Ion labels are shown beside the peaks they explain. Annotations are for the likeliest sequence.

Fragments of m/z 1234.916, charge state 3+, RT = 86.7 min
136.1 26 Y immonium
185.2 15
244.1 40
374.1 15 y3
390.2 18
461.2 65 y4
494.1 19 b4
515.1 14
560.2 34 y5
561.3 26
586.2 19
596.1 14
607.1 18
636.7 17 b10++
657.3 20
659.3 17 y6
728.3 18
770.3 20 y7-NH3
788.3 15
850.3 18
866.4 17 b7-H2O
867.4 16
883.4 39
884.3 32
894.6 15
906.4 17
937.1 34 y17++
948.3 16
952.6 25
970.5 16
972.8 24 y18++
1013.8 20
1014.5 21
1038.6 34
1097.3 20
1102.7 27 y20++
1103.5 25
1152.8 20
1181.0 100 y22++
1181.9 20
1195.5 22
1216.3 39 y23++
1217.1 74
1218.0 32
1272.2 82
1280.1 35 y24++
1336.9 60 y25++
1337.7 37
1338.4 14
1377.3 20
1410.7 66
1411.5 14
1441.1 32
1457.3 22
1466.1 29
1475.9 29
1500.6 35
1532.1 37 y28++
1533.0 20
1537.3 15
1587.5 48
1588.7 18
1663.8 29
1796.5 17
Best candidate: YSQDFNEFLQAGVEMAGQSQNKEDQAQVVSNLK
Posterior probability: 90%
Formula: C158H244N44O57S
Monoisotopic mass: 3701.7268 Da
Matched intensity: 32%
Bond coverage: 13 of 32
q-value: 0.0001
Measured neutral mass: 3701.726 Da

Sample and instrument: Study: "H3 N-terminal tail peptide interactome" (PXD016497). Sample from Xenopus laevis. Experimental condition: material: egg extract; extract: biotinylated H3.3 N-terminal tail peptide pull-down, streptavidin beads. Protease: trypsin. Note that the data were acquired on Orbitrap Fusion with HCD fragmentation. Fragments were measured at unit resolution, so match them within 0.5 m/z.